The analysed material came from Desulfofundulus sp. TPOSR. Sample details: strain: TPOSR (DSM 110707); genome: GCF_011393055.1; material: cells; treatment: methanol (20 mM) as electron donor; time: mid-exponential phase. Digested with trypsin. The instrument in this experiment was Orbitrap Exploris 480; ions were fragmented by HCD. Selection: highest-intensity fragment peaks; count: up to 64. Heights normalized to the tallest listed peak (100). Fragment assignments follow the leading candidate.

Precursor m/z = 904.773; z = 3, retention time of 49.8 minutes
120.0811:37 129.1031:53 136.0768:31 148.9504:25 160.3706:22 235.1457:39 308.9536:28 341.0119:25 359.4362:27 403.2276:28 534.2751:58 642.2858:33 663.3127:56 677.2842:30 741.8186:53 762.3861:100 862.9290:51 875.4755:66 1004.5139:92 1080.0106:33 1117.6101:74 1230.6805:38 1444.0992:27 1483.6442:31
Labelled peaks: immonium Y (136.08), a2 (235.15), y3 (403.23), y4 (534.28), y5 (663.31), b12++ (677.28), b13++ (741.82), y6 (762.39), y7 (875.48), y8 (1004.51), y9 (1117.61), y10 (1230.68)
First choice: VYMNKADMVDDAELLELVEMEVR
Estimated confidence: 90%
Other candidates: -
Mods: none
Chemical formula: C116H190N28O40S3
Theoretical neutral mass: 2711.2856 Da
Intensity explained: 63%
Backbone bonds with an ion: 9 of 22
Protein: Elongation factor Tu (tuf, A0A1M6M036)
Observed mass: 2711.297 Da
Termini: one end was not made by the enzyme